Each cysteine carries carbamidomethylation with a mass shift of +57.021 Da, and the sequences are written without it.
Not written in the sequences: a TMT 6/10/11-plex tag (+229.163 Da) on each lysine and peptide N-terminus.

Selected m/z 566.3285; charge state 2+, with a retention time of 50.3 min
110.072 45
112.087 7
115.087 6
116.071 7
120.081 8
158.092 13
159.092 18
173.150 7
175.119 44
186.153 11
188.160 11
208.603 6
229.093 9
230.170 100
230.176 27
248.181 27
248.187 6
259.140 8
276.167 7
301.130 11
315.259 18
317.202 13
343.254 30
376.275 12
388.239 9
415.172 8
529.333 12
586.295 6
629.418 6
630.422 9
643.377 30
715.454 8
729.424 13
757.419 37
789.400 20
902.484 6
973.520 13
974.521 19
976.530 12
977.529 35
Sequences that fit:
1. IWNNVTR	0.99
Mods: only the fixed ones | Theoretical neutral mass: 1130.6399 Da | Cleavages seen: 6 of 6 | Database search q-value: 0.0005 | Protein match: Valine--tRNA ligase (VARS1, P26640) | Residues: 183-189 | Precursor neutral mass: 1130.642 Da
Fragment assignments: 175.119 -> y1 | 276.167 -> y2 | 789.400 -> y6 | 343.254 -> b1 | 529.333 -> b2 | 643.377 -> b3 | 757.419 -> b4 | 158.092 -> y1-NH3 | 259.140 -> y2-NH3 | 586.295 -> y5-NH3 | 315.259 -> a1 | 729.424 -> a4 | 415.172 -> int. WNN | 112.087 -> Imm-R-NH3 | 159.092 -> Imm-W | 230.170 -> tag ion

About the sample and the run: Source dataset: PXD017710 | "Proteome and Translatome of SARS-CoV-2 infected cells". Organism of origin: Homo sapiens. The sample: run type: fraction series; material: cells; fraction: 8. Digestion protease: trypsin. The spectra come from Q Exactive HF, and fragmentation was by HCD.